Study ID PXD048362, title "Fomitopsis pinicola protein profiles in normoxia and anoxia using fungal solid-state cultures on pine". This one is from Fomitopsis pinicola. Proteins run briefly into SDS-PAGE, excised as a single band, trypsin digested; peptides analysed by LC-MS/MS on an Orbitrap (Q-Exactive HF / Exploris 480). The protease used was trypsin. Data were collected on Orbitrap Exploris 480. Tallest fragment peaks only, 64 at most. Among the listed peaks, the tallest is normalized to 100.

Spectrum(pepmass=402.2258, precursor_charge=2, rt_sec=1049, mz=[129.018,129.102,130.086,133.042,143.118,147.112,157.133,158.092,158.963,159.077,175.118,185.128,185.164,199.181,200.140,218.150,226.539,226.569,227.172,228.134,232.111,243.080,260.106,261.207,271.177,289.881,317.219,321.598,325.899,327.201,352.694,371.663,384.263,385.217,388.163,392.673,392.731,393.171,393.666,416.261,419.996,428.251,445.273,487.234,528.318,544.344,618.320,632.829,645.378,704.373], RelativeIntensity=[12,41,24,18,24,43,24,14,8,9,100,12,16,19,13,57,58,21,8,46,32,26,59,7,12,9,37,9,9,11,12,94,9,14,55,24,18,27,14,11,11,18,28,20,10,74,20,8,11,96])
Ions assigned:
- y1 +K, 147.11
- y2 +A, 218.15
- y3 +V, 317.22
- y4 +Q, 445.27
- y5 +V, 544.34
- y6 +C[Carbamidomethyl], 704.37
- y6++, 352.69
- b2 +VC[Carbamidomethyl], 260.11
- b4 +VQ, 487.23
- y1-H2O, 129.10
- y1-NH3, 130.09
- y2-H2O, 200.14
- y4-NH3, 428.25
- a2, 232.11
- internal-VQV, 327.20
- internal-C[Carbamidomethyl]VQ, 388.16
- imm. C(cam), 133.04
Hits:
1) VC[Carbamidomethyl]VQVAK (confidence 99%)
PTMs: carbamidomethylation on C2; Elemental formula: C34H62N10O10S; Intensity explained: 47%; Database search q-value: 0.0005; Precursor neutral mass: 802.437 Da; Residues whose order the peaks leave open: none